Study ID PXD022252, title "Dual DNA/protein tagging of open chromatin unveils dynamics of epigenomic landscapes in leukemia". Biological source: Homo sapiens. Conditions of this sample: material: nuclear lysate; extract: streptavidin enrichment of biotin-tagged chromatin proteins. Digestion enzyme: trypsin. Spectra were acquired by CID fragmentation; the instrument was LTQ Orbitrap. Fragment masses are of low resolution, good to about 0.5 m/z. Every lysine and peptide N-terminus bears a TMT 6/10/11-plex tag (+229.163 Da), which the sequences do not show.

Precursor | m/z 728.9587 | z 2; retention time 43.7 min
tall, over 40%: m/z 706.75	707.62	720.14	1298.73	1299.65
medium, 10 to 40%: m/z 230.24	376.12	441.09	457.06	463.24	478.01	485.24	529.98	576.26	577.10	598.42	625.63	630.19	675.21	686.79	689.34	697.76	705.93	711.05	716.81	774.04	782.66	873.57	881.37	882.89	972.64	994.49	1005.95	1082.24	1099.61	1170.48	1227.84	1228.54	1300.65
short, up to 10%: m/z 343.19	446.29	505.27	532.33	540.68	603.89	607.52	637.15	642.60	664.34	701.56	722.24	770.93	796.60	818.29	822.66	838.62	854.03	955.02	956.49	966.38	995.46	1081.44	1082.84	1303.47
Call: GPTPSLVLSK
Certainty: 0.99
Formula: C61[13C]8H119N13[15N]2O18
Calculated monoisotopic mass: 1455.9067 Da
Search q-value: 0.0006
Protein: MICAL-like protein 2 (MICALL2, Q8IY33)
Stretches of unproven order: P2-T3, P4-L6
Identified fragments: 376.12 y1 | 463.24 y2 | 576.26 y3 | 675.21 y4 | 972.64 y7 | 1170.48 y9 | 485.24 b3 | 881.37 b7 | 994.49 b8 | 1081.44 b9 | 720.14 prec-H2O++ | 577.10 y3 isotope | 995.46 b8 isotope